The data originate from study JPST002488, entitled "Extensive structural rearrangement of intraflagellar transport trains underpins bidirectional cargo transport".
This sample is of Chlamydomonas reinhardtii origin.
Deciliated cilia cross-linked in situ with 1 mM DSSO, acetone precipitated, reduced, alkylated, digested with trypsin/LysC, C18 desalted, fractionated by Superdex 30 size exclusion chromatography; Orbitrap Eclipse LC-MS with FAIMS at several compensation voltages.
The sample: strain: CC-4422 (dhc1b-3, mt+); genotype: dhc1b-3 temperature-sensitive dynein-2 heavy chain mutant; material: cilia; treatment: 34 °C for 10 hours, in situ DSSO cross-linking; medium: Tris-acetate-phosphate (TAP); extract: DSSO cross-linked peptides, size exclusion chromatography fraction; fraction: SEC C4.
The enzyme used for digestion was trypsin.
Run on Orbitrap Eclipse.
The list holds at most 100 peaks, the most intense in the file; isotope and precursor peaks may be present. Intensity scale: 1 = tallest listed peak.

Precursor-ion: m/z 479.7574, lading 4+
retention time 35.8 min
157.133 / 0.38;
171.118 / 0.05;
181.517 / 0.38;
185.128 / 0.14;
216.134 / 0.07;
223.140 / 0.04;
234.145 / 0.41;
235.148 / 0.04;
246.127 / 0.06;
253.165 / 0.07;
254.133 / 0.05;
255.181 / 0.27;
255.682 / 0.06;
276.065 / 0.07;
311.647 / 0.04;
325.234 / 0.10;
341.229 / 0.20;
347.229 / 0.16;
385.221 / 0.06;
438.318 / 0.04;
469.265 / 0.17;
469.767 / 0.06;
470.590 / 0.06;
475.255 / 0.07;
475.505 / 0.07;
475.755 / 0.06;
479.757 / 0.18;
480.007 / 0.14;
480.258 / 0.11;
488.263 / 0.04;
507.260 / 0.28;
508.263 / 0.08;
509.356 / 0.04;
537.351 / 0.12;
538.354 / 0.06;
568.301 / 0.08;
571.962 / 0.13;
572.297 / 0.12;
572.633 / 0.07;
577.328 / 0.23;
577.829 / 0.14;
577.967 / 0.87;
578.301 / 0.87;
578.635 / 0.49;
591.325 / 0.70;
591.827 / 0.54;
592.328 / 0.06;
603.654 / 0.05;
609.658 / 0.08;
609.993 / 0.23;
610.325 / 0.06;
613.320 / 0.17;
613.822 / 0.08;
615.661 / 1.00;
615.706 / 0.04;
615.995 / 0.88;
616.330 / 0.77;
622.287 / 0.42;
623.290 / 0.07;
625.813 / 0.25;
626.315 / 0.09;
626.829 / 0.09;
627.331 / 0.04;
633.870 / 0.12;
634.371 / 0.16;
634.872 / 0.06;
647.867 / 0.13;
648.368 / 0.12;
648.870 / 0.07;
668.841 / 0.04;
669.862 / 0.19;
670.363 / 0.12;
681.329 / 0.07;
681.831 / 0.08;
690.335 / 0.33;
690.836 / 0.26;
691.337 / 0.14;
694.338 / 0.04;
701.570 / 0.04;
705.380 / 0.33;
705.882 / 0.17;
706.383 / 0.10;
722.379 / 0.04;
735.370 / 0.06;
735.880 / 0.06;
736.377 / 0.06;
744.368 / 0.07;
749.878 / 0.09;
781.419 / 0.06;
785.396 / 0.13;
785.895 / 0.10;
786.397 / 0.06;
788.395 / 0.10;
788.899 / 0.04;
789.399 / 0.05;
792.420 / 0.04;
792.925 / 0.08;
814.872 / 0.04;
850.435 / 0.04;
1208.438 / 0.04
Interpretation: ALRPVEDRPFLDC(cam)ISK [0.99]
Modified residues: carbamidomethylation on C13
Calculated monoisotopic mass: 1914.9986 Da
Mass error: +1.0 ppm
Backbone bonds with an ion: 12 of 15
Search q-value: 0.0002
Protein's organism: Chlamydomonas reinhardtii
Assigned peaks:
a2: 157.133
b3^2+: 171.118
b2: 185.128
y2-H2O: 216.134
y2: 234.145
y2 isotope: 235.148
y4^2+: 254.133
int DC(cam): 276.065
y5^2+: 311.647
b3: 341.229
y3: 347.229
b8^2+: 469.265
b8^2+ isotope: 469.767
b12^3+: 470.590
p-H2O^4+: 475.255
p-NH3^4+: 475.505
p-NH3^4+ isotope: 475.755
p^4+: 479.757
p^4+ isotope: 480.007
p^4+ 2nd isotope: 480.258
y4: 507.260
y4 isotope: 508.263
a5: 509.356
b5: 537.351
b5 isotope: 538.354
y9^2+: 568.301
y14^3+: 577.967
y14^3+ isotope: 578.301
y14^3+ 2nd isotope: 578.635
b10^2+: 591.325
b10^2+ isotope: 591.827
b10^2+ 2nd isotope: 592.328
y15^3+: 615.661
y15^3+ isotope: 615.995
y15^3+ 2nd isotope: 616.330
y5: 622.287
y5 isotope: 623.290
y10^2+: 625.813
y10^2+ isotope: 626.315
b11^2+: 647.867
b11^2+ isotope: 648.368
b11^2+ 2nd isotope: 648.870
y11-H2O^2+: 681.329
y11-H2O^2+ isotope: 681.831
y11^2+: 690.335
y11^2+ isotope: 690.836
y11^2+ 2nd isotope: 691.337
b12^2+: 705.380
b12^2+ isotope: 705.882
b12^2+ 2nd isotope: 706.383
y6: 735.370
b7: 781.419
b13^2+: 785.396
b13^2+ isotope: 785.895
b13^2+ 2nd isotope: 786.397
y13^2+: 788.395
y13^2+ isotope: 788.899
y13^2+ 2nd isotope: 789.399